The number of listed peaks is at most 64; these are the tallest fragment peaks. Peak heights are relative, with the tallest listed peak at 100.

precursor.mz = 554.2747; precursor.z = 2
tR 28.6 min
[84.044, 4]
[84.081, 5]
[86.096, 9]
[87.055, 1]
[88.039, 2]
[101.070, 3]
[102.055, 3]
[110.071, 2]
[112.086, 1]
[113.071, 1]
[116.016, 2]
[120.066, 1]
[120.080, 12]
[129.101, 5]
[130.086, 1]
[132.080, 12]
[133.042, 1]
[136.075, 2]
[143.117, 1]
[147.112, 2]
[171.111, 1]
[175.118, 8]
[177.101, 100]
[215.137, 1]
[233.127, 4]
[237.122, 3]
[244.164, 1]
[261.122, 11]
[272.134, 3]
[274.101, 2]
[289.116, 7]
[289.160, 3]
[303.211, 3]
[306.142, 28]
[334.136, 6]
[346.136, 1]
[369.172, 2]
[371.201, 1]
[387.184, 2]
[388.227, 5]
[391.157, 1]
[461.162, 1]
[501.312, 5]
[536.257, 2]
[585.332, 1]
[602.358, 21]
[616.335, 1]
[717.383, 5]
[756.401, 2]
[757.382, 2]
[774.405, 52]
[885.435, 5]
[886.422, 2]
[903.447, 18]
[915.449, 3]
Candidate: [+57.0215]-FEGDTLVNR (80%)
Measured neutral mass: 1106.535 Da
Peak assignments: {"Imm-E-H2O": 84.04, "Imm-L/I": 86.10, "Imm-N": 87.06, "Imm-D": 88.04, "Imm-E": 102.06, "Imm-R-NH3": 112.09, "Imm-F": 120.08, "y1": 175.12, "a1": 177.10, "int(TL)": 215.14, "y2-NH3": 272.13, "int(GDT)": 274.10, "y2": 289.16, "a2": 306.14, "b2": 334.14, "y3-NH3": 371.20, "int(GDTL)": 387.18, "y3": 388.23, "b3": 391.16, "y4": 501.31, "y5-NH3": 585.33, "y5": 602.36, "y6": 717.38, "y7-H2O": 756.40, "y7-NH3": 757.38, "y7": 774.41, "y8-H2O": 885.44, "y8-NH3": 886.42, "y8": 903.45}

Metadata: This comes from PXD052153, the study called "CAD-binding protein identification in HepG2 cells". The biological material was derived from Homo sapiens. Sample conditions: strain: HepG2; material: cell lysate; genotype: stable expression of FLAG-tagged CAD; treatment: pull-down with bait FLAG-CAD; extract: anti-FLAG M2 affinity purification, on-bead tryptic digest. For digestion, trypsin was used. Instrument and fragmentation method: Q Exactive, HCD.